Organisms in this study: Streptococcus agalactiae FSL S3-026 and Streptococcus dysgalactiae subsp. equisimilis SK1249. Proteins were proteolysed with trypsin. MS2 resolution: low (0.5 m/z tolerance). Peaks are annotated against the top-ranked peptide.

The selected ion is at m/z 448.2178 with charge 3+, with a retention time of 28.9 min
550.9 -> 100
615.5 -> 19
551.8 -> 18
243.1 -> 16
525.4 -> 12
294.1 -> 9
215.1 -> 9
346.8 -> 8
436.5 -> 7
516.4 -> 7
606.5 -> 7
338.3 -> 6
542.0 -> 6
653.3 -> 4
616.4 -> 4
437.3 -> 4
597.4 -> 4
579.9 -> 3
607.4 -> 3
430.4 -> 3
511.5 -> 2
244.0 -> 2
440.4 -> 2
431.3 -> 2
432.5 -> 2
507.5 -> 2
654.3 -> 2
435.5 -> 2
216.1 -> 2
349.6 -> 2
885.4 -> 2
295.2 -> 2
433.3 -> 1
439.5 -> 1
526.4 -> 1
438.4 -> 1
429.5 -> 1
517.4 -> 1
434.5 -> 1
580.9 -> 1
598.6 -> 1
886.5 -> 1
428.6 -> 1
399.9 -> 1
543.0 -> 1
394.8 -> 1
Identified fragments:
294.1 → y2
507.5 → y8(2+)
550.9 → y9(2+)
615.5 → y10(2+)
243.1 → b2
346.8 → b6(2+)
525.4 → b9(2+)
516.4 → b9-H2O(2+)
215.1 → a2
Assignment: LESQPHNNEFK, 99%
Formula: C58H87N17O20
Bond coverage: 5 of 10
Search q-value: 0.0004